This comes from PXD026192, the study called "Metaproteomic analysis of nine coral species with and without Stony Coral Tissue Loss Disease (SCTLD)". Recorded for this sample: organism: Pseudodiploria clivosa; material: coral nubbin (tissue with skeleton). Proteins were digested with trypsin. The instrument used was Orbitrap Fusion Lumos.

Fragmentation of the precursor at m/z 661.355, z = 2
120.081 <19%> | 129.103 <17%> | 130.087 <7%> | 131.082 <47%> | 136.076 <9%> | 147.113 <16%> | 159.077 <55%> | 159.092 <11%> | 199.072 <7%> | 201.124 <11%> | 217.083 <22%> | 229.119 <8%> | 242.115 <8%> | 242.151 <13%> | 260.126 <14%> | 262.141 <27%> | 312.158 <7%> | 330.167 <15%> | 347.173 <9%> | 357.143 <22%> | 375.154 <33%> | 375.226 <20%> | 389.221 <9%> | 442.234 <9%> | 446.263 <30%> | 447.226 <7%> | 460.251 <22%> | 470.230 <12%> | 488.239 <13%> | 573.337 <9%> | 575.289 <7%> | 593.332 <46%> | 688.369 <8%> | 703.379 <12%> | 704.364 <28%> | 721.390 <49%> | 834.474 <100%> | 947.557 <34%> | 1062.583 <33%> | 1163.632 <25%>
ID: no reliable match
Measured neutral mass: 1320.695 Da